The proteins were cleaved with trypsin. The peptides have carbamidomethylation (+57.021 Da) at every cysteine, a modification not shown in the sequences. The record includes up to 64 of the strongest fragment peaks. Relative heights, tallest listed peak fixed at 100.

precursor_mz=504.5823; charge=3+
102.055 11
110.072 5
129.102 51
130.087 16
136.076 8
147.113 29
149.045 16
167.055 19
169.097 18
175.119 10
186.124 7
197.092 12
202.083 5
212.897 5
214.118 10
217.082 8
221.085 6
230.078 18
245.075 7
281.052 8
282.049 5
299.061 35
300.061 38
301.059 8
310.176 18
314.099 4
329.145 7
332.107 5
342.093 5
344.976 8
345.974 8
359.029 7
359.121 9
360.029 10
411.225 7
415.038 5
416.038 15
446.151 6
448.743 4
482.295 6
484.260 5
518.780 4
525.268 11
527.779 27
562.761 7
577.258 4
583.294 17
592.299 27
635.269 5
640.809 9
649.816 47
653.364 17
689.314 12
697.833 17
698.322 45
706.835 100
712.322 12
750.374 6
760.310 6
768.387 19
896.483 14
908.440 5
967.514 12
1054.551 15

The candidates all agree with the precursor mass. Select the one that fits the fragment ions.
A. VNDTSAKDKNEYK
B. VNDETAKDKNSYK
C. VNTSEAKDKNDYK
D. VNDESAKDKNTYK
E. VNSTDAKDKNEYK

D.

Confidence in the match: 0.99
Interpreted peaks: 147.113 is y1, 310.176 is y2, 411.225 is y3, 525.268 is y4, 653.364 is y5, 768.387 is y6, 896.483 is y7, 448.743 is y7²⁺, 967.514 is y8, 484.260 is y8²⁺, 1054.551 is y9, 527.779 is y9²⁺, 592.299 is y10²⁺, 649.816 is y11²⁺, 706.835 is y12²⁺, 214.118 is b2, 329.145 is b3, 129.102 is y1-H2O, 130.087 is y1-NH3, 750.374 is y6-H2O, 518.780 is y9-H2O²⁺, 583.294 is y10-H2O²⁺, 640.809 is y11-H2O²⁺, 697.833 is y12-H2O²⁺, 698.322 is y12-NH3²⁺, 197.092 is b2-NH3, 186.124 is a2, 202.083 is int ND-CO, 217.082 is int ES, 230.078 is int ND, 245.075 is int DE, 314.099 is int DES-H2O, 332.107 is int DES, 359.121 is int NDE, 446.151 is int NDES, 102.055 is Imm-E, 136.076 is Imm-Y